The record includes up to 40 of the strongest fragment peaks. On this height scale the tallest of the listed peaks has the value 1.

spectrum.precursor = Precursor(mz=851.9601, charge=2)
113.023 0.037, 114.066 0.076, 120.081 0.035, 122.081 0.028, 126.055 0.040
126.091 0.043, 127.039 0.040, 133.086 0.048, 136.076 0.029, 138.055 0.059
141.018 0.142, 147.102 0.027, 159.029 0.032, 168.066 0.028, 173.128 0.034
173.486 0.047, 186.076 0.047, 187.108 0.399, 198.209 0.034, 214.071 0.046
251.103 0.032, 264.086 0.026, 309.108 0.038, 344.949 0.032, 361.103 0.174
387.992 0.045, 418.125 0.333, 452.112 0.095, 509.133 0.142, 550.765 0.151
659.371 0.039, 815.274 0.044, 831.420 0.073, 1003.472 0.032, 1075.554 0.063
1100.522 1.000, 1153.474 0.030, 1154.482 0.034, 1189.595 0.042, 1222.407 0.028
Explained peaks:
1075.554 y9
1189.595 y10 +N
136.076 imm(Y)
Peptide: TLSIVNPDLNLYQGR - about even

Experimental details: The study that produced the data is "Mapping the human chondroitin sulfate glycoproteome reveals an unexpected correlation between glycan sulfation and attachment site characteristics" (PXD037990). Experimental condition: organism: Homo sapiens; material: urine; clinical group: healthy; extract: strong anion exchange enriched chondroitin sulfate glycopeptides. Enzymatic digestion was performed using trypsin. Run on Orbitrap Fusion, fragmented with HCD.